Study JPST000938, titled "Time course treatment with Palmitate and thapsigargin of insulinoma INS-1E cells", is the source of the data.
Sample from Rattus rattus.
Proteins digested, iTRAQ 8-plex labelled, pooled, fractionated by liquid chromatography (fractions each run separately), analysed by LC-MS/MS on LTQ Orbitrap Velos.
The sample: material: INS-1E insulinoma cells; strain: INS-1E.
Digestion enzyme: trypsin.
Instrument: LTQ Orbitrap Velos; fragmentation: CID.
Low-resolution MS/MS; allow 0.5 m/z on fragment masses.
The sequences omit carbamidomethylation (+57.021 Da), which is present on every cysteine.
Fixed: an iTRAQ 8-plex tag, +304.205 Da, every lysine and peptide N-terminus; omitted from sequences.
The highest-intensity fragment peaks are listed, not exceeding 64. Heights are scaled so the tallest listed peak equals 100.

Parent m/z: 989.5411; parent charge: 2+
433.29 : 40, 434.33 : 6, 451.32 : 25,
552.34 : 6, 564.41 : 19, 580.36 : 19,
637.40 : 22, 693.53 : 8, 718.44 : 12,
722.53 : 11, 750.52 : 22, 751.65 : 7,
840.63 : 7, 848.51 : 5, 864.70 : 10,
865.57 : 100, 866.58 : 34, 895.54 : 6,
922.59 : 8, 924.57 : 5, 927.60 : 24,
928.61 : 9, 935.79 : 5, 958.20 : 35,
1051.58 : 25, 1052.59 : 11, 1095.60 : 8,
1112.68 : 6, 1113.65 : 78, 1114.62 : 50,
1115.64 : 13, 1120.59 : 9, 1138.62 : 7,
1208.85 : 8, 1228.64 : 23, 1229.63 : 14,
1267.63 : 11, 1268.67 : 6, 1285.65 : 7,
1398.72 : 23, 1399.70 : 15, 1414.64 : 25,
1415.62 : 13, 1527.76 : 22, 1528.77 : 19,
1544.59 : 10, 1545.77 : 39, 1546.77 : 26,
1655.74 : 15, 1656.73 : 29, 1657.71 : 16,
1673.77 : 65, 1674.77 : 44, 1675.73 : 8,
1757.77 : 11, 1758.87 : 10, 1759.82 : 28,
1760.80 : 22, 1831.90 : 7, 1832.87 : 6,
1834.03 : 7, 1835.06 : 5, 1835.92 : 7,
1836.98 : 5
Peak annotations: b5 (865.57); y7 (1113.65); y7 iso1 (1114.62); b1 (433.29); y11 (1545.77); b5 iso1 (866.58); y11 iso1 (1546.77); y1 (451.32); b10 (1414.64); b7 (1051.58); y5 (927.60); y10 (1398.72); y8 (1228.64); b3 (637.40); b11 (1527.76); b4 (750.52); y2 (564.41); b2 (580.36); y10 iso1 (1399.70); y8 iso1 (1229.63); b10 iso1 (1415.62); b9-H2O (1267.63); a4 (722.53); b7 iso1 (1052.59); y5 iso1 (928.61); b8-H2O (1120.59); y3 (693.53); y7-H2O (1095.60); b6 (922.59); b4 iso1 (751.65); b8 (1138.62); y4 (840.63); b9 (1285.65); a2 (552.34); b5-NH3 (848.51)
ID: QFGIDGESFELK
Estimated probability: 99%
Modifications: only the fixed ones | Mass error: +0.4 ppm | Matched intensity: 64% | From protein: RNA 3'-terminal phosphate cyclase-like protein (Rcl1, A6I0V4) | Residues the ladder does not order: none